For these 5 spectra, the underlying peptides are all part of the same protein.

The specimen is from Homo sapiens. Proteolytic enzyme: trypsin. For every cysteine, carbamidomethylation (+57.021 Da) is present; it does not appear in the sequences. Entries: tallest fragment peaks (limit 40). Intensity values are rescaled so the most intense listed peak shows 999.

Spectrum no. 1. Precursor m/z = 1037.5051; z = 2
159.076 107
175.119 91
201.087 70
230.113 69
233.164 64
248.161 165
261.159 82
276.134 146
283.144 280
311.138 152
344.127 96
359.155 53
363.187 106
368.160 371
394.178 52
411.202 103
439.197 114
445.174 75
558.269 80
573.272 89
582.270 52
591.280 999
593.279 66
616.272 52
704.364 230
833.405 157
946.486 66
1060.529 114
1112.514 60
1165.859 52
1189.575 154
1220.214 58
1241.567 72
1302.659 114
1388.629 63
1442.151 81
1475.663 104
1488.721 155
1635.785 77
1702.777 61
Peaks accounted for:
y2 248.161
y3 363.187
y5 591.280
y6 704.364
y7 833.405
y8 946.486
y9 1060.529
y10 1189.575
y11 1302.659
y13 1488.721
y14 1635.785
b2 311.138
b3 368.160
b4 439.197
y5-H2O 573.272
a2 283.144
a4 411.202
internal FGA 276.134
internal PMD 344.127
internal PMDT 445.174
Match: YFGAFGEIENIELPMDTK [0.90]

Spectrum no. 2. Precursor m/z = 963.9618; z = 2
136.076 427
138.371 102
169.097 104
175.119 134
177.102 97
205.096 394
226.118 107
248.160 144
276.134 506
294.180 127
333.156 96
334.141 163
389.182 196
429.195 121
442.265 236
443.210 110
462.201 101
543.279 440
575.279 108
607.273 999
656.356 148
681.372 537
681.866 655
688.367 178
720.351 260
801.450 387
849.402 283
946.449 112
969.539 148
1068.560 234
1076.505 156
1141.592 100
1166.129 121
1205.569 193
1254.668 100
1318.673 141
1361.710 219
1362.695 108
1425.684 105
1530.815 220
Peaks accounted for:
y2 248.160
y5 607.273
y6 720.351
y7 849.402
y10 1205.569
b2 205.096
b3 276.134
y5-CH4SO 543.279
y6-CH4SO 656.356
a2 177.102
internal GAFG 333.156
internal FGE 334.141
internal GEIE 429.195
Match: FGAFGEIENIELPM(ox)DTK [0.98]

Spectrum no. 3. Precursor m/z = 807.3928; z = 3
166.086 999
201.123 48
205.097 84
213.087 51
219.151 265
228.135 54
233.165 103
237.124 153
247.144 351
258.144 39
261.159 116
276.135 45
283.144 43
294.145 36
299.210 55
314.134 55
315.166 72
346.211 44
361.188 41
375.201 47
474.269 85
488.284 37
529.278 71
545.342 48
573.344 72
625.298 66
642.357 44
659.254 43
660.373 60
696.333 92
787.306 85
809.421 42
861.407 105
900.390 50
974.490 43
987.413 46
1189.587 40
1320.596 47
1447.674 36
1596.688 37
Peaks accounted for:
y1 166.086
y2 237.124
y3 294.145
y7 861.407
y8 974.490
y12 1447.674
b2 247.144
b3 346.211
b6 573.344
b7 660.373
y3-H2O 276.135
b7-H2O 642.357
a2 219.151
a6 545.342
internal LS 201.123
internal FG 205.097
internal PD 213.087
internal GGL 228.135
internal KE 258.144
internal PDT 314.134
internal GGLS 315.166
internal FVGG 361.188
internal PDTSEE 659.254
Match: VFVGGLSPDTSEEQIKEYFGAF [0.99]

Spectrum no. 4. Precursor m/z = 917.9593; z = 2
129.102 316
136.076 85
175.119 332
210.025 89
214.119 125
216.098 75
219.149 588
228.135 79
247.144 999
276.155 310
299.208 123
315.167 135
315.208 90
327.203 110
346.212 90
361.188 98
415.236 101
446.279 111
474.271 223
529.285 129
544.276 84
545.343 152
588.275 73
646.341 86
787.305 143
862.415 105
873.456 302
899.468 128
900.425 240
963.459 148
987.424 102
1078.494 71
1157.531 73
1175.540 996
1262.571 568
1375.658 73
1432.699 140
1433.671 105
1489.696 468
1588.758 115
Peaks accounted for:
y2 276.155
y5 646.341
y7 862.415
y8 963.459
y9 1078.494
y10 1175.540
y10^2 588.275
y11 1262.571
y12 1375.658
y14 1489.696
y15 1588.758
b2 247.144
b3 346.212
y10-H2O 1157.531
a2 219.149
internal VGG 214.119
internal GGL 228.135
internal GGLS 315.167
internal VGGL 327.203
internal FVGG 361.188
Match: VFVGGLSPDTSEEQIKE [0.99]

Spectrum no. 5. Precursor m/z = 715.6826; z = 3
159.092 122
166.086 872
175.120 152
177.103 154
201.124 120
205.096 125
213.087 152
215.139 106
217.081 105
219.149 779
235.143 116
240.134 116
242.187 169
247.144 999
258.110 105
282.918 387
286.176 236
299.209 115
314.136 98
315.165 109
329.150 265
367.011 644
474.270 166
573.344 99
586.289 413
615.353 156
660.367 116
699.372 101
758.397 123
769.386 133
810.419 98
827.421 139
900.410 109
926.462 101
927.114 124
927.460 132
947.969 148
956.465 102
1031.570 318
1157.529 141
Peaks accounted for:
y1 166.086
y2 329.150
y4 586.289
y5 699.372
y6 827.421
y7 956.465
y16^2 900.410
b2 247.144
b6 573.344
b7 660.367
y6-NH3 810.419
a2 219.149
internal LS 201.124
internal PD 213.087
internal DT 217.081
internal IK 242.187
internal EQ 258.110
internal PDT 314.136
internal GGLS 315.165
Match: VFVGGLSPDTSEEQIKEYF [0.99]

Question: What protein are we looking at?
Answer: Heterogeneous nuclear ribonucleoprotein D-like (HNRNPDL, O14979).

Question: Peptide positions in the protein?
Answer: VFVGGLSPDTSEEQIKE (235-251), VFVGGLSPDTSEEQIKEYF (235-253), VFVGGLSPDTSEEQIKEYFGAF (235-256), YFGAFGEIENIELPMDTK (252-269), FGAFGEIENIELPMDTK (253-269).

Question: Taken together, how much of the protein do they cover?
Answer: They account for 35 of the protein's 420 residues (8%).